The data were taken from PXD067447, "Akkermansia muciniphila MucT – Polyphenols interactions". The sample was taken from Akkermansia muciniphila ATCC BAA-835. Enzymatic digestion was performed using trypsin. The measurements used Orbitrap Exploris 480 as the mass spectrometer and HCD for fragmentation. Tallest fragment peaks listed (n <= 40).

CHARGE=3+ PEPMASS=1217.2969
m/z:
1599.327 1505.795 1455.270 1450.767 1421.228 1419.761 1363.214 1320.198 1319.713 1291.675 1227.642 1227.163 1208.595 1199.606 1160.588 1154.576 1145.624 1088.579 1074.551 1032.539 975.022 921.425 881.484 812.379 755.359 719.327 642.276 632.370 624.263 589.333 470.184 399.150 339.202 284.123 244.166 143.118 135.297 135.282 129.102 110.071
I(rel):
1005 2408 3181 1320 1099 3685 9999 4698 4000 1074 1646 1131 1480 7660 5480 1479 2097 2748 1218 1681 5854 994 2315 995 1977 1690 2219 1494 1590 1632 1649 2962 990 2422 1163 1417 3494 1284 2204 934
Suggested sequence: GIPADDATAISGQYLLDGNGTIRMPQLPPGQDVLR
Posterior probability: 90%
Modifications: none; Elemental formula: C158H257N45O52S; Theoretical neutral mass: 3648.8570 Da; Error: +3.3 ppm; Bonds covered: 12 of 34; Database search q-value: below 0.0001; Organism: Akkermansia muciniphila; Measured neutral mass: 3648.869 Da
Annotation: 881.484 (y(8)) | 975.022 (y(18)^2) | 1032.539 (y(19)^2) | 1145.624 (y(21)^2) | 1227.163 (y(22)^2) | 1319.713 (y(24)^2) | 1363.214 (y(25)^2) | 1419.761 (y(26)^2) | 1455.270 (y(27)^2) | 1505.795 (y(28)^2) | 1160.588 (y(33)^3) | 339.202 (b(4)) | 812.379 (b(9)) | 143.118 (a(2)) | 284.123 (int(PAD)) | 399.150 (int(PADD))